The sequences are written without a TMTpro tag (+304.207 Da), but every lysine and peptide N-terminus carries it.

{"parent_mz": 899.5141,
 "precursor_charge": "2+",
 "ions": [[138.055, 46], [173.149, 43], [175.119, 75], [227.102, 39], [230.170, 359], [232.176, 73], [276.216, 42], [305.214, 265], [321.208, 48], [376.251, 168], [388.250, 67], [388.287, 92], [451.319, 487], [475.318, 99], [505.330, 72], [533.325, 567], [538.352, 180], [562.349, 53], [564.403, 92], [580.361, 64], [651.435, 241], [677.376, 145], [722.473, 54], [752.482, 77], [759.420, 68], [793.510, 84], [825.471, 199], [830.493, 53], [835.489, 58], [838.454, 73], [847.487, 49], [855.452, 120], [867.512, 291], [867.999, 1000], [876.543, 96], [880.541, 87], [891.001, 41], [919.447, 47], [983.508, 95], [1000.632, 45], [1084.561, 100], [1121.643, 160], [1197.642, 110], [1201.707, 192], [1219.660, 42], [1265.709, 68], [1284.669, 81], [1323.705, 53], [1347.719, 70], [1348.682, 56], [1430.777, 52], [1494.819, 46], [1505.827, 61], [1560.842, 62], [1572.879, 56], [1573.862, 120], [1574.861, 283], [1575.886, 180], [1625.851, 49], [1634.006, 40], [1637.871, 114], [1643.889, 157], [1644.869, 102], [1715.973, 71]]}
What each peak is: 451.32 is y1 +K; 580.36 is y2 +E; 838.45 is y5 +SGN; 1121.64 is y8 +GLL; 1323.71 is y10 +SD; 376.25 is b1 +A; 475.32 is b2 +V; 562.35 is b3 +S; 677.38 is b4 +D; 847.49 is b6 +GL; 891.00 is precursor-NH3²⁺; 305.21 is cleaved tag
Potential peptides: {"AVSDGLLSGNEK": "99%"}
Modifications: only the fixed ones; Theoretical neutral mass: 1797.0129 Da; Precursor error: +0.4 ppm; Share of listed intensity explained: 20%; Protein: Keratin, type I cytoskeletal 19 (Krt19, P19001); Taxon: Mus musculus; Observed mass: 1797.014 Da; Termini: one end was not made by the enzyme; Order not fixed by the main ion series: G5-L6, S8-N10

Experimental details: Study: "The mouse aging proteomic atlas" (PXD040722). The biological source of the sample is Mus musculus. Digested with trypsin. Measured on Orbitrap Fusion Lumos.